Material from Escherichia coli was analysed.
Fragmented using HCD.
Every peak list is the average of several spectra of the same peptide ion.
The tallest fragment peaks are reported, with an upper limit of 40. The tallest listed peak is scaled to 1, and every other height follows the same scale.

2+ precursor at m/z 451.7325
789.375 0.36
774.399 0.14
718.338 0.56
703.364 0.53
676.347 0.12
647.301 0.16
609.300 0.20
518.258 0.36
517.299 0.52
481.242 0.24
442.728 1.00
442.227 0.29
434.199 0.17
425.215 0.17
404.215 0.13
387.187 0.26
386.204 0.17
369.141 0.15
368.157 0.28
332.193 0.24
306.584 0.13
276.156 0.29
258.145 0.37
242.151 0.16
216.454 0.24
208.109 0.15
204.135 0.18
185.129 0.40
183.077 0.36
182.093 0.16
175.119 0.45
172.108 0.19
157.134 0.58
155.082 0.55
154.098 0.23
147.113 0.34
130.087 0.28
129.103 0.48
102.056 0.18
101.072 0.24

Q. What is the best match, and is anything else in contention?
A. LAAEGEGAGK (secure, 99%)

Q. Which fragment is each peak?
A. 102.06 imm(E) | 129.10 y1-H2O | 130.09 y1-NH3 | 147.11 y1 | 157.13 a2 | 185.13 b2 | 204.14 y2 | 258.15 y3-NH3 | 332.19 y4 | 442.23 b5 | 442.73 precursor-H2O^2+ | 518.26 y6 | 647.30 y7 | 718.34 y8 | 789.38 y9

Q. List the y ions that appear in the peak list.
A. y1, y2, y4, y6, y7, y8 and y9.

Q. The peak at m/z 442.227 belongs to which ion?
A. The ion b5 gives the peak at m/z 442.227; it corresponds to the first 5 residues (LAAEG), charge 1+.

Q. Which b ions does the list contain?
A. b2 and b5.